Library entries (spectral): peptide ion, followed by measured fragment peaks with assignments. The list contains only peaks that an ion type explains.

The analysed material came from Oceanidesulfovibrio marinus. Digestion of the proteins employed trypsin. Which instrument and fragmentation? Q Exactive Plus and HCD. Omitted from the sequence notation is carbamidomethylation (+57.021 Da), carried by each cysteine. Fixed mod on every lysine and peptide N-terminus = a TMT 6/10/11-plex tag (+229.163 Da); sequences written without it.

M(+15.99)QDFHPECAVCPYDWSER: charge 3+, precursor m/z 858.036
110.072 100 imm(H)
175.119 31 y1
230.170 26 whole tag
387.133 29 PEC internal
452.712 36 b5++
458.169 27 PECA internal
556.292 68 b3-CH4SO
557.239 19 PECAV internal
565.760 24 b7++
577.273 83 y4
620.290 50 b3
645.776 23 b8++
681.294 30 b9++
703.361 34 b4-CH4SO
730.828 25 b10++
767.358 35 b4
810.842 13 b11++
834.842 37 y13++
836.703 72 precursor-CH4SO+++
840.420 64 b5-CH4SO
904.418 68 b5
952.415 88 y7
976.909 14 y15++
1112.447 78 y8
1211.516 27 y9
1282.549 19 y10
1442.585 24 y11
1668.677 29 y13
Probability correct: 0.99

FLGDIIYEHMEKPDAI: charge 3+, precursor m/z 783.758
110.071 100 imm(H)
120.081 14 imm(F)
136.076 69 imm(Y)
230.170 84 whole tag
390.235 14 IIY internal
415.218 20 y4
585.312 31 y8++
659.356 31 b9++
662.370 63 b4
772.474 28 y5
775.454 77 b5
777.754 14 precursor-H2O+++
789.394 17 b11++
888.541 50 b6
901.518 30 y6
1032.558 35 y7
1051.600 23 b7
1169.616 17 y8
1180.644 47 b8
Probability correct: 0.98

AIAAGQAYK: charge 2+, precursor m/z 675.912
230.170 100 whole tag
273.212 22 a1
301.206 71 b1
376.275 54 y1
386.296 16 a2
414.291 57 b2
485.328 44 b3
517.300 4 y8-NH3++
539.338 26 y2
556.365 34 b4
610.375 20 y3
613.385 9 b5
666.906 10 precursor-H2O++
667.400 14 precursor-NH3++
738.435 7 y4
741.444 20 b6
795.456 34 y5
812.481 16 b7
866.491 28 y6
937.530 36 y7
975.548 13 b8
1050.613 20 y8
Probability correct: 0.99

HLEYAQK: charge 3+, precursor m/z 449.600
101.071 6 imm(Q)
102.055 10 imm(E)
110.071 2 imm(H)
136.076 100 imm(Y)
184.118 3 b1++
200.103 3 AQ internal
207.113 9 YA-CO internal
230.170 24 whole tag
235.107 5 YA internal
240.660 10 b2++
243.134 3 LE internal
244.157 13 y2-NH3++
252.671 5 y2++
279.676 2 y3-NH3++
305.181 52 b3++
339.234 6 a1
367.228 61 b1
376.275 65 y1
377.707 3 b4-H2O++
386.712 22 b4++
422.232 3 b5++
480.312 23 b2
486.327 4 y2-H2O
487.307 26 y2-NH3
504.333 54 y2
558.344 7 y3-NH3
575.371 36 y3
581.360 5 a3
609.355 65 b3
721.407 2 y4-NH3
738.433 12 y4
744.420 4 a4
772.417 10 b4
843.453 3 b5
Probability correct: 0.99